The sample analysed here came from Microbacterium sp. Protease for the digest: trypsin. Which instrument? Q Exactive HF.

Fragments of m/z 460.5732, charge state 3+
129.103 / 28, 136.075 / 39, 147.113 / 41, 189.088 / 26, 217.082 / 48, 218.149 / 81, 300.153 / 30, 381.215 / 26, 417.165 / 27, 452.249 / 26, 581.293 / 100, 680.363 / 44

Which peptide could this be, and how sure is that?
SEEAVALVEAYAK (0.99)

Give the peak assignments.
129.103 -> y1-H2O+ | 136.075 -> Imm-Y | 147.113 -> y1+ | 189.088 -> a2+ | 217.082 -> b2+ | 218.149 -> y2+ | 300.153 -> int(EAV) | 381.215 -> y3+ | 417.165 -> b4+ | 452.249 -> y4+ | 581.293 -> y5+ | 680.363 -> y6+

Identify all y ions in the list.
y1, y2, y3, y4, y5 and y6.

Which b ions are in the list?
b2 and b4.

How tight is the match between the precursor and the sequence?
m/z (calc) = 460.5733; error = -0.2 ppm.